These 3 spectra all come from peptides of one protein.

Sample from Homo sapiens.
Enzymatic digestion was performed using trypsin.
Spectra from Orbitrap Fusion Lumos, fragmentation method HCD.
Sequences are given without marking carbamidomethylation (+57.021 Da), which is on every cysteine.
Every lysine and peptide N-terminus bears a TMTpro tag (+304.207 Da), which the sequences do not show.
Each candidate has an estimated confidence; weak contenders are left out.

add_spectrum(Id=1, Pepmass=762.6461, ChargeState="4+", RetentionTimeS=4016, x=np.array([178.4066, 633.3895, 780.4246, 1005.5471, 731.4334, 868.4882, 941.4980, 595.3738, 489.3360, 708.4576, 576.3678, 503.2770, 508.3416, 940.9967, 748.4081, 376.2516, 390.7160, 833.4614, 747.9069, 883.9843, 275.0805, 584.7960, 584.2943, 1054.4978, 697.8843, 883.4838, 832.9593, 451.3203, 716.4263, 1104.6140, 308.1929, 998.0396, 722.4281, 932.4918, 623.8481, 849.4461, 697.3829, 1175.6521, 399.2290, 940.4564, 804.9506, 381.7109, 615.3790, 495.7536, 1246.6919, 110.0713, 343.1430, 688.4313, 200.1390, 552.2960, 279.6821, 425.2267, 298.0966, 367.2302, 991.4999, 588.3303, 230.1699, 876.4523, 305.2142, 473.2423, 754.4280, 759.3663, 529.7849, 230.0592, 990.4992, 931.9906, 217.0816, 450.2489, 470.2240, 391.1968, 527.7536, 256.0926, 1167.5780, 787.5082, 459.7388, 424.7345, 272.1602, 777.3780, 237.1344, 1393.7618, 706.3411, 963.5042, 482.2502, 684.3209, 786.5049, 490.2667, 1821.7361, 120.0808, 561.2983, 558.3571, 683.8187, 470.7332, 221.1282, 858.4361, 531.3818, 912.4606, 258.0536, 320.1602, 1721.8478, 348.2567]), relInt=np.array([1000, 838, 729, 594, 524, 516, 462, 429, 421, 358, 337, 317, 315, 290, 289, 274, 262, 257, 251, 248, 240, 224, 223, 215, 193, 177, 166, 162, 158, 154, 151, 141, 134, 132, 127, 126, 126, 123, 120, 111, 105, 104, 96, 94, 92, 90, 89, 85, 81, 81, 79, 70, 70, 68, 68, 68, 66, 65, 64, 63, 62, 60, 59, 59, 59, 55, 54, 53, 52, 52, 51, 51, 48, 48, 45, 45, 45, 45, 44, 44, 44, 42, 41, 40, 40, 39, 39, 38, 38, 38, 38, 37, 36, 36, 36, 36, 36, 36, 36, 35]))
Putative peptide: ALSGM[+15.9949]CNIDTGLTFAAVHCLSGK
Confidence in the match: 99%
Peak assignments: 451.32 (y1) | 508.34 (y2) | 595.37 (y3) | 708.46 (y4) | 868.49 (y5) | 1005.55 (y6) | 503.28 (y6^2) | 1104.61 (y7) | 1175.65 (y8) | 588.33 (y8^2) | 1246.69 (y9) | 623.85 (y9^2) | 1393.76 (y10) | 697.38 (y10^2) | 747.91 (y11^2) | 832.96 (y13^2) | 883.48 (y14^2) | 941.00 (y15^2) | 376.25 (b1) | 489.34 (b2) | 576.37 (b3) | 633.39 (b4) | 780.42 (b5) | 940.46 (b6) | 1054.50 (b7) | 1167.58 (b8) | 931.99 (y15-H2O^2) | 932.49 (y15-NH3^2) | 558.36 (b3-H2O) | 615.38 (b4-H2O) | 716.43 (b5-CH4SO) | 876.45 (b6-CH4SO) | 990.50 (b7-CH4SO) | 348.26 (a1) | 912.46 (a6) | 217.08 (internal DT) | 237.13 (internal VH) | 272.16 (internal TGL) | 275.08 (internal CN) | 298.10 (internal HC) | 320.16 (internal TFA) | 391.20 (internal TFAA) | 110.07 (immonium H) | 120.08 (immonium F) | 305.21 (cleaved tag) | 697.88 (y10^2 M+1) | 748.41 (y11^2 M+1) | 833.46 (y13^2 M+1) | 883.98 (y14^2 M+1) | 941.50 (y15^2 M+1) | 991.50 (b7-CH4SO M+1)

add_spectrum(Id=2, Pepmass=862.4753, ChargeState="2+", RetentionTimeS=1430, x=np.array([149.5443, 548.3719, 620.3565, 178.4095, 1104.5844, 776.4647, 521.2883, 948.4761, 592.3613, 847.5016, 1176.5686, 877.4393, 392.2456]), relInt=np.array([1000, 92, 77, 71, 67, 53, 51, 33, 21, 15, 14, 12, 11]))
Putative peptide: SEVPCAPMPK
Confidence in the match: 99%
Peak assignments: 548.37 (y2) | 776.46 (y4) | 847.50 (y5) | 1104.58 (y7) | 392.25 (b1) | 521.29 (b2) | 620.36 (b3) | 877.44 (b5) | 948.48 (b6) | 1176.57 (b8) | 592.36 (a3)

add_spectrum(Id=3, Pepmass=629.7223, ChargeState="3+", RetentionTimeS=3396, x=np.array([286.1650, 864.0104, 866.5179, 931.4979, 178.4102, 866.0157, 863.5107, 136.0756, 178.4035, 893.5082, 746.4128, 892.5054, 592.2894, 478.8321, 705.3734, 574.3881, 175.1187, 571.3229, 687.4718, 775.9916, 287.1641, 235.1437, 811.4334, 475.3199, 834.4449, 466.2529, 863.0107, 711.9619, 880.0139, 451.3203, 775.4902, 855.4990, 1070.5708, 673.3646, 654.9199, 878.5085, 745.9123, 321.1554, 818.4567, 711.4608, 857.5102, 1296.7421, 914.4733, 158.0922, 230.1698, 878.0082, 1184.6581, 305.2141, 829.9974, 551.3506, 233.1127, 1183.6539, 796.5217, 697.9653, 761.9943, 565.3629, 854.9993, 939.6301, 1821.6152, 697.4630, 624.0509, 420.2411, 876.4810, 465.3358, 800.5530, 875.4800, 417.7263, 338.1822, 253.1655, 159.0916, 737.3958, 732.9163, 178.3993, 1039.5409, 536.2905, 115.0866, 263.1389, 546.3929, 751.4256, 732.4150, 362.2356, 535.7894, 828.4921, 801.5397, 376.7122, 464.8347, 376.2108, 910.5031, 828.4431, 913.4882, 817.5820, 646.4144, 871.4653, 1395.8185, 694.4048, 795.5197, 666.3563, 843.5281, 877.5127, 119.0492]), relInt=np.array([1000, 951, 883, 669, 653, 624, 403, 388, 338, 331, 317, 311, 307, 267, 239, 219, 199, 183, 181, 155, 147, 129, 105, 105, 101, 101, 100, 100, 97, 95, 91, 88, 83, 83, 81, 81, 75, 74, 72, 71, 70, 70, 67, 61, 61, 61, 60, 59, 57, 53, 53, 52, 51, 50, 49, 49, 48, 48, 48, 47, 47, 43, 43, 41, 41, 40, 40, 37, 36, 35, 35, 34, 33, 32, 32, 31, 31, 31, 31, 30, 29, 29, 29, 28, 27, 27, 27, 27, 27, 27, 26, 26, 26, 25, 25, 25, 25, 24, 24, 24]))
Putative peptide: GLVLLRPPASLQYR
Confidence in the match: 99%
Peak assignments: 175.12 (y1) | 338.18 (y2) | 666.36 (y5) | 737.40 (y6) | 834.44 (y7) | 417.73 (y7^2) | 931.50 (y8) | 466.25 (y8^2) | 362.24 (b1) | 475.32 (b2) | 574.39 (b3) | 687.47 (b4) | 800.55 (b5) | 478.83 (b6^2) | 654.92 (b10^2) | 711.46 (b11^2) | 775.49 (b12^2) | 158.09 (y1-NH3) | 321.16 (y2-NH3) | 913.49 (y8-H2O) | 914.47 (y8-NH3) | 1070.57 (y9-NH3) | 535.79 (y9-NH3^2) | 1183.65 (y10-NH3) | 1296.74 (y11-NH3) | 1395.82 (y12-NH3) | 939.63 (b6-NH3) | 546.39 (a3) | 624.05 (precursor-NH3^3) | 136.08 (immonium Y) | 305.21 (cleaved tag) | 536.29 (y9-NH3^2 M+1) | 711.96 (b11^2 M+1) | 775.99 (b12^2 M+1) | 1184.66 (y10-NH3 M+1)

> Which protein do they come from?
Ribonucleases P/MRP protein subunit POP1 (POP1, Q99575).

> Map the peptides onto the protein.
ALSGMCNIDTGLTFAAVHCLSGK (265-287), SEVPCAPMPK (741-750), GLVLLRPPASLQYR (1003-1016).

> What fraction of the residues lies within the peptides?
They account for 47 of the protein's 1024 residues (5%).